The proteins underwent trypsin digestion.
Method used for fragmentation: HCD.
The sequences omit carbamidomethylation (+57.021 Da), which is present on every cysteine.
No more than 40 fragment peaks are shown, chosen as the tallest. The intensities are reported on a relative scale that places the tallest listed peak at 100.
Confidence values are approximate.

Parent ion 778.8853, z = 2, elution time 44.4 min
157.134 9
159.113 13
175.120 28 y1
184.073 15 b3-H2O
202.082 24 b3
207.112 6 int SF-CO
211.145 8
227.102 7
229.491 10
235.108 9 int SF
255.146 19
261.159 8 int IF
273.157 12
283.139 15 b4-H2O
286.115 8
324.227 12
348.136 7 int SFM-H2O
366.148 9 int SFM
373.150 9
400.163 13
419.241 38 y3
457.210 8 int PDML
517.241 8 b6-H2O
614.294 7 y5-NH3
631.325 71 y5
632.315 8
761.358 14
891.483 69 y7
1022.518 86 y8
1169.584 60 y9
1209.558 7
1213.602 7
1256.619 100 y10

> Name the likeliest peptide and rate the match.
GGSVSFMIFPDMLR
Conf.: very strong
Alternatives: none found

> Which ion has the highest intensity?
Ion: y10. m/z: 1256.619. Corresponds to the last 10 residues (SFMIFPDMLR), charge 1+.

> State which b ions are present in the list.
b3.

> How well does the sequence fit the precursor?
The m/z calculates to 778.8836, so the error is +2.1 ppm.